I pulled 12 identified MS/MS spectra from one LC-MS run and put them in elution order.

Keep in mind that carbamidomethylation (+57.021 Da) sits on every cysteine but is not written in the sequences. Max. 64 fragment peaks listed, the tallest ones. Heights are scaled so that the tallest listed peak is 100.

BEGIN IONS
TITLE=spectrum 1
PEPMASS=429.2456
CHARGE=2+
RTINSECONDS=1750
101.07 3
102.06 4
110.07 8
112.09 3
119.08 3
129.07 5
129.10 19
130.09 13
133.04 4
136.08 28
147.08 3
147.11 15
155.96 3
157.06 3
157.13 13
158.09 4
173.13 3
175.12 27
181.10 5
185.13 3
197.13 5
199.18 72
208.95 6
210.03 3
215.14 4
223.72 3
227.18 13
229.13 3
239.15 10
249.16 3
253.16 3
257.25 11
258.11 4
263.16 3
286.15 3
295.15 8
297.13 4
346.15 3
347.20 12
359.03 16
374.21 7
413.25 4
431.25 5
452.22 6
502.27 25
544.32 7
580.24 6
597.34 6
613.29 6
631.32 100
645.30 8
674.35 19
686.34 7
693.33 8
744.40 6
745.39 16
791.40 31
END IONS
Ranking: {"LIEQAQR": "95%"}
Modified residues: none
Formula: C36H64N12O12
Backbone bonds with an ion: 5 of 6
Ion assignments: 175.12 [y_1+]; 374.21 [y_3+]; 502.27 [y_4+]; 631.32 [y_5+]; 744.40 [y_6+]; 227.18 [b_2+]; 158.09 [y_1-NH3+]; 286.15 [y_2-NH3+]; 199.18 [a_2+]; 258.11 [EQ internal]; 101.07 [imm. Q]; 102.06 [imm. E]; 112.09 [imm. R-NH3]

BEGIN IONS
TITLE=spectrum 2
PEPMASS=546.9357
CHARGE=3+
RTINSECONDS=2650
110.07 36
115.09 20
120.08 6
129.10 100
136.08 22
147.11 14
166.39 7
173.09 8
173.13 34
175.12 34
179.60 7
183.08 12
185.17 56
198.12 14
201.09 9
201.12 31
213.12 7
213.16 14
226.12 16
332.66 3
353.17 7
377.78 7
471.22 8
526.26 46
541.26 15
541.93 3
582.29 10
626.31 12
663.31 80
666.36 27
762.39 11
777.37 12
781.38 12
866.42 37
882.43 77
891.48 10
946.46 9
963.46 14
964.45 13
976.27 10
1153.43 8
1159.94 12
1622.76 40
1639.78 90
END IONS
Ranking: {"KMESSLSNVHTSYR": "90%"}
Modified residues: none
Formula: C68H111N21O24S
Backbone bonds with an ion: 6 of 13
Ion assignments: 175.12 [y_1+]; 526.26 [y_4+]; 663.31 [y_5+]; 762.39 [y_6+]; 963.46 [y_8+]; 582.29 [y_10++]; 541.26 [precursor-NH3+++]; 110.07 [imm. H]; 136.08 [imm. Y]

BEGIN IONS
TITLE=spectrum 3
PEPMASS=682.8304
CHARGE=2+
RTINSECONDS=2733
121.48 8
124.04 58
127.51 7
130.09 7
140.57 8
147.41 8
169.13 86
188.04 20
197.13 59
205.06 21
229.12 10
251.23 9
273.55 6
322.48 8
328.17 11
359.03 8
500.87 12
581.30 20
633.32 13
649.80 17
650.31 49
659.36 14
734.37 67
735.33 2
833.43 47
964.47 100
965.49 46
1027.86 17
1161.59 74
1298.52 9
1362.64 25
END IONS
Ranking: {"GM[Oxidation]PVMVTGDTGVGK": "90%"}
Modified residues: oxidation on M2
Formula: C56H97N15O20S2
Backbone bonds with an ion: 5 of 13
Ion assignments: 633.32 [y_7+]; 734.37 [y_8+]; 833.43 [y_9+]; 964.47 [y_10+]; 205.06 [b_2+]; 130.09 [y_1-NH3+]

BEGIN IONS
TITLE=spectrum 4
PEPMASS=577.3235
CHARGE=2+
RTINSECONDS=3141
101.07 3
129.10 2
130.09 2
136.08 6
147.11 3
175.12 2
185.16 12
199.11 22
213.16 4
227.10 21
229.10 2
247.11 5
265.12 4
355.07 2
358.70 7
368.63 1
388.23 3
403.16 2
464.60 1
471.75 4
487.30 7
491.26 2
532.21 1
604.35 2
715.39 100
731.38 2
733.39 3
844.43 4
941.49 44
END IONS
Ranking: {"IVPEPMVVNR": "99%"}
Modified residues: none
Formula: C51H88N14O14S
Backbone bonds with an ion: 6 of 9
Ion assignments: 175.12 [y_1+]; 388.23 [y_3+]; 487.30 [y_4+]; 715.39 [y_6+]; 844.43 [y_7+]; 941.49 [y_8+]; 213.16 [b_2+]; 185.16 [a_2+]; 199.11 [PE-CO internal]; 227.10 [PE internal]; 229.10 [PM internal]

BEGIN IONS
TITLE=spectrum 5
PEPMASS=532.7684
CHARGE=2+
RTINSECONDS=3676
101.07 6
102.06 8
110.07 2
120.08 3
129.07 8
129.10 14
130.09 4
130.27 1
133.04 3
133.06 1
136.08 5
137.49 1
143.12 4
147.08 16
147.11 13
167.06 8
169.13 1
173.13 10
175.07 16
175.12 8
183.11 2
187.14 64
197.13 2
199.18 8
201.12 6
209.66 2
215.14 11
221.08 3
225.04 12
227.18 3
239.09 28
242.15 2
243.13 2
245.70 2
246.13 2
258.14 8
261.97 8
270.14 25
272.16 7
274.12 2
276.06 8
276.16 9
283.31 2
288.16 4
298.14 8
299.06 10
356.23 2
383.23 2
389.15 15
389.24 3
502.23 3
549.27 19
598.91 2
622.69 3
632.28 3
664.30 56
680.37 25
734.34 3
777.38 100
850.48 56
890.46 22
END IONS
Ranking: {"SSILDCIEK": "99%"}
Modified residues: only the fixed ones
Formula: C44H77N11O17S
Backbone bonds with an ion: 7 of 8
Ion assignments: 147.11 [y_1+]; 276.16 [y_2+]; 389.24 [y_3+]; 549.27 [y_4+]; 664.30 [y_5+]; 777.38 [y_6+]; 890.46 [y_7+]; 175.07 [b_2+]; 288.16 [b_3+]; 129.10 [y_1-H2O+]; 130.09 [y_1-NH3+]; 258.14 [y_2-H2O+]; 270.14 [b_3-H2O+]; 383.23 [b_4-H2O+]; 147.08 [a_2+]; 173.13 [SI-CO internal]; 183.11 [SI-H2O internal]; 199.18 [IL-CO internal]; 201.12 [SI internal]; 215.14 [IE-CO internal]; 227.18 [IL internal]; 243.13 [IE internal]; 274.12 [CI internal]; 276.06 [DC internal]; 389.15 [LDC internal]; 102.06 [imm. E]; 133.04 [imm. C(cam)]

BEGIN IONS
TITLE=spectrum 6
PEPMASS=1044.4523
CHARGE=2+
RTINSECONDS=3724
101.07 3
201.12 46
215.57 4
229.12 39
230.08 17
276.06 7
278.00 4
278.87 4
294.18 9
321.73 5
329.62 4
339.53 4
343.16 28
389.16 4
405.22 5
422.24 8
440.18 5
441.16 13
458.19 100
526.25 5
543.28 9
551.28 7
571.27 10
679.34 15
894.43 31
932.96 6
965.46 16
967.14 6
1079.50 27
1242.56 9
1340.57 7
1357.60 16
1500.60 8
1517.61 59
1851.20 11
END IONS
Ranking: {"DINDICDYNASQQEQFK": "99%"}
Modified residues: only the fixed ones
Formula: C87H130N24O34S
Backbone bonds with an ion: 13 of 16
Ion assignments: 294.18 [y_2+]; 422.24 [y_3+]; 551.28 [y_4+]; 679.34 [y_5+]; 894.43 [y_7+]; 965.46 [y_8+]; 1079.50 [y_9+]; 1242.56 [y_10+]; 1357.60 [y_11+]; 1517.61 [y_12+]; 229.12 [b_2+]; 343.16 [b_3+]; 458.19 [b_4+]; 571.27 [b_5+]; 405.22 [y_3-NH3+]; 1340.57 [y_11-NH3+]; 1500.60 [y_12-NH3+]; 440.18 [b_4-H2O+]; 441.16 [b_4-NH3+]; 201.12 [a_2+]; 543.28 [a_5+]; 230.08 [ND internal]; 276.06 [CD internal]; 101.07 [imm. Q]

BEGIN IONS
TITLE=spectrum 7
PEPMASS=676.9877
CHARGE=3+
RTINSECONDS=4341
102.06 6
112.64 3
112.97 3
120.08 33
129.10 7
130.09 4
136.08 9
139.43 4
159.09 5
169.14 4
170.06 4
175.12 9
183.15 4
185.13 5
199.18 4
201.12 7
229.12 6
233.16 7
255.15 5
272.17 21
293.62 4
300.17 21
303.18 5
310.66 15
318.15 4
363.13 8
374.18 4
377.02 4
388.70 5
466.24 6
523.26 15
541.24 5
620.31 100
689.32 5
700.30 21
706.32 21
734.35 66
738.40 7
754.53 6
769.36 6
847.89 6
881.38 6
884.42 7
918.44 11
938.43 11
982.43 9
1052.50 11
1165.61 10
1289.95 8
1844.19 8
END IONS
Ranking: {"LDPTCSIFITM[Oxidation]NPGYAGR": "99%"}
Modified residues: oxidation on M11
Formula: C88H137N23O28S2
Backbone bonds with an ion: 8 of 17
Ion assignments: 175.12 [y_1+]; 303.18 [y_3+]; 466.24 [y_4+]; 523.26 [y_5+]; 620.31 [y_6+]; 310.66 [y_6++]; 734.35 [y_7+]; 982.43 [y_9+]; 229.12 [b_2+]; 918.44 [y_9-CH4SO+]; 769.36 [b_7-H2O+]; 201.12 [a_2+]; 318.15 [PGY internal]; 363.13 [TM[Oxidation]N internal]; 706.32 [PTCSIF internal]; 120.08 [imm. F]; 136.08 [imm. Y]

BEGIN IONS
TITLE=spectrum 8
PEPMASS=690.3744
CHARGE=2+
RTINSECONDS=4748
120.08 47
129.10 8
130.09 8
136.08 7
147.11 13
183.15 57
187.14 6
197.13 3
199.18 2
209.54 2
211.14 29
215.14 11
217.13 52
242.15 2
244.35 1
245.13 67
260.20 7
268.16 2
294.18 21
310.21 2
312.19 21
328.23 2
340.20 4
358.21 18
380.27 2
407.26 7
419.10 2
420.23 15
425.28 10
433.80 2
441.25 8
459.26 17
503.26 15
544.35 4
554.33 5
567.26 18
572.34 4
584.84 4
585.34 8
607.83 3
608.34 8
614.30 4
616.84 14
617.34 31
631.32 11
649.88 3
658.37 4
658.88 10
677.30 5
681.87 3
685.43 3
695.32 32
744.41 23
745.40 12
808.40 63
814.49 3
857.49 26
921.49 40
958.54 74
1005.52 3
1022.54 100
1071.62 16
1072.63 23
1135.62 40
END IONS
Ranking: {"FPITLLQM[Oxidation]CLK": "99%"}
Modified residues: oxidation on M8
Formula: C63H106N14O16S2
Backbone bonds with an ion: 10 of 10
Ion assignments: 147.11 [y_1+]; 260.20 [y_2+]; 420.23 [y_3+]; 567.26 [y_4+]; 695.32 [y_5+]; 808.40 [y_6+]; 921.49 [y_7+]; 1022.54 [y_8+]; 1135.62 [y_9+]; 616.84 [y_10++]; 245.13 [b_2+]; 358.21 [b_3+]; 459.26 [b_4+]; 572.34 [b_5+]; 685.43 [b_6+]; 129.10 [y_1-H2O+]; 130.09 [y_1-NH3+]; 631.32 [y_5-CH4SO+]; 744.41 [y_6-CH4SO+]; 857.49 [y_7-CH4SO+]; 958.54 [y_8-CH4SO+]; 1005.52 [y_8-NH3+]; 503.26 [y_8-NH3++]; 1071.62 [y_9-CH4SO+]; 584.84 [y_10-CH4SO++]; 607.83 [y_10-H2O++]; 340.20 [b_3-H2O+]; 441.25 [b_4-H2O+]; 554.33 [b_5-H2O+]; 217.13 [a_2+]; 544.35 [a_5+]; 658.37 [precursor-CH4SO++]; 681.87 [precursor-NH3++]; 183.15 [PI-CO internal]; 187.14 [IT-CO internal]; 197.13 [IT-H2O internal]; 211.14 [PI internal]; 215.14 [IT internal]; 242.15 [LQ internal]; 294.18 [PIT-H2O internal]; 310.21 [ITL-H2O internal]; 312.19 [PIT internal]; 328.23 [ITL internal]; 425.28 [PITL internal]; 120.08 [imm. F]

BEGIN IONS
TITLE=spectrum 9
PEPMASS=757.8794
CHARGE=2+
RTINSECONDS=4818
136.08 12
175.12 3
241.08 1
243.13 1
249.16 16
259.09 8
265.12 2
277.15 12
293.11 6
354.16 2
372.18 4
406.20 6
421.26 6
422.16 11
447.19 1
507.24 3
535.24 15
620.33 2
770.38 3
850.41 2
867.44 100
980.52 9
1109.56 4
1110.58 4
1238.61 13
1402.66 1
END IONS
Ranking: {"IYEEIPSFDFVR": "99%"}
Modified residues: none
Formula: C72H103N15O21
Backbone bonds with an ion: 7 of 11
Ion assignments: 175.12 [y_1+]; 421.26 [y_3+]; 770.38 [y_6+]; 867.44 [y_7+]; 980.52 [y_8+]; 1109.56 [y_9+]; 1238.61 [y_10+]; 277.15 [b_2+]; 406.20 [b_3+]; 535.24 [b_4+]; 850.41 [y_7-NH3+]; 249.16 [a_2+]; 507.24 [a_4+]; 241.08 [EE-H2O internal]; 243.13 [EI internal]; 259.09 [EE internal]; 265.12 [YE-CO internal]; 293.11 [YE internal]; 354.16 [EEI-H2O internal]; 372.18 [EEI internal]; 422.16 [YEE internal]; 447.19 [PSFD internal]; 136.08 [imm. Y]

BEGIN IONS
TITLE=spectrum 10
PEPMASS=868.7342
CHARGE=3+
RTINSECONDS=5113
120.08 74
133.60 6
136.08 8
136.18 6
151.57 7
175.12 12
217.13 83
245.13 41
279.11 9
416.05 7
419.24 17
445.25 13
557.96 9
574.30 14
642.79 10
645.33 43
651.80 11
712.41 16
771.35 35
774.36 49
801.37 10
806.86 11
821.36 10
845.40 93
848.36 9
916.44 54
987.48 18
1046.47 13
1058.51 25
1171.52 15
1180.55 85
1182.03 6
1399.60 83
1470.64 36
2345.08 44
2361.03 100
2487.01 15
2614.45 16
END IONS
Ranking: {"FPPTFEEEHGFIDAAAAEAEAQAR": "90%"}
Modified residues: none
Formula: C116H166N30O39
Backbone bonds with an ion: 11 of 23
Ion assignments: 175.12 [y_1+]; 445.25 [y_4+]; 574.30 [y_5+]; 645.33 [y_6+]; 774.36 [y_7+]; 845.40 [y_8+]; 916.44 [y_9+]; 987.48 [y_10+]; 1058.51 [y_11+]; 1180.55 [y_22++]; 245.13 [b_2+]; 1171.52 [b_10+]; 217.13 [a_2+]; 120.08 [imm. F]

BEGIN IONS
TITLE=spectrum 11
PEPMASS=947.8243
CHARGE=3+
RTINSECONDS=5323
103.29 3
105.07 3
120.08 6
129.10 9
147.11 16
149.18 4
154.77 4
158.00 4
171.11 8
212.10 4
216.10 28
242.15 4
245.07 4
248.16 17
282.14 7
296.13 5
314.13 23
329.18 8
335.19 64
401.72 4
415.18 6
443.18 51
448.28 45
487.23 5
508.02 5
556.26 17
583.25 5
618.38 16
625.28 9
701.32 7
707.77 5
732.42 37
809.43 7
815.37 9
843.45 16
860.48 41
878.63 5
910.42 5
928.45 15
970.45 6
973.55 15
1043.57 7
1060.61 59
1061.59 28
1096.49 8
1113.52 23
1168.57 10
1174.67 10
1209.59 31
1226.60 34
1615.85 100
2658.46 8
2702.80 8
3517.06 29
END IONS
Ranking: {"SQIGEWNIQGLPTDELSIQNGIISTK": "99%"}
Modified residues: none
Formula: C124H201N33O43
Backbone bonds with an ion: 15 of 25
Ion assignments: 147.11 [y_1+]; 248.16 [y_2+]; 335.19 [y_3+]; 448.28 [y_4+]; 618.38 [y_6+]; 732.42 [y_7+]; 860.48 [y_8+]; 1060.61 [y_10+]; 1615.85 [y_15+]; 216.10 [b_2+]; 329.18 [b_3+]; 701.32 [b_6+]; 815.37 [b_7+]; 928.45 [b_8+]; 1113.52 [b_10+]; 1226.60 [b_11+]; 129.10 [y_1-H2O+]; 843.45 [y_8-NH3+]; 1043.57 [y_10-NH3+]; 1209.59 [b_11-NH3+]; 171.11 [IG internal]; 242.15 [QI internal]; 296.13 [PTD-H2O internal]; 314.13 [PTD internal]; 443.18 [PTDE internal]; 556.26 [PTDEL internal]

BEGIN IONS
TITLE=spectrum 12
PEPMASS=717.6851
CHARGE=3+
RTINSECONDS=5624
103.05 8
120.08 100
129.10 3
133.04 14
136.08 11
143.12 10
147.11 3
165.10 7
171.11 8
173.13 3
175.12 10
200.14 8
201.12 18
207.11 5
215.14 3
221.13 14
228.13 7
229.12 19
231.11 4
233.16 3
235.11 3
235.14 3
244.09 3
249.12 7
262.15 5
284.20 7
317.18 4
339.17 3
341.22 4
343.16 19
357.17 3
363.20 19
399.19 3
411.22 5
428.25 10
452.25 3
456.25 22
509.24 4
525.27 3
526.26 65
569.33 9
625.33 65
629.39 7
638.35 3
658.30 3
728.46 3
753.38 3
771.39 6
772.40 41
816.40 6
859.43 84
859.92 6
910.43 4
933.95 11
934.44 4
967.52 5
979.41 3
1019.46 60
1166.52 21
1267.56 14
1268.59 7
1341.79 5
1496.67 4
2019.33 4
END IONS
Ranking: {"VENLIDSITFCSFVYTSR": "99%"}
Modified residues: only the fixed ones
Formula: C96H147N23O31S
Backbone bonds with an ion: 15 of 17
Ion assignments: 175.12 [y_1+]; 262.15 [y_2+]; 363.20 [y_3+]; 526.26 [y_4+]; 625.33 [y_5+]; 772.40 [y_6+]; 859.43 [y_7+]; 1019.46 [y_8+]; 1166.52 [y_9+]; 1267.56 [y_10+]; 229.12 [b_2+]; 343.16 [b_3+]; 456.25 [b_4+]; 569.33 [b_5+]; 771.39 [b_7+]; 509.24 [y_4-NH3+]; 753.38 [b_7-H2O+]; 967.52 [b_9-H2O+]; 201.12 [a_2+]; 428.25 [a_4+]; 200.14 [NL-CO internal]; 207.11 [SF-CO internal]; 215.14 [IT internal]; 221.13 [TF-CO internal]; 228.13 [NL internal]; 231.11 [TF-H2O internal]; 235.11 [SF internal]; 244.09 [EN internal]; 249.12 [TF internal]; 341.22 [NLI internal]; 120.08 [imm. F]; 133.04 [imm. C(cam)]; 136.08 [imm. Y]

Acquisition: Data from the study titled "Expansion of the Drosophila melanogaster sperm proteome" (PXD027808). Derived from Drosophila melanogaster. Proteomic analysis of sperm isolated from seminal vesicles of Drosophila melanogaster males to expand the sperm proteome. Sperm came from 7-day-old virgin and mated males, about 300 males pooled per replicate, with two biological replicates per condition planned. Digested with trypsin. Source instrument: Q Exactive.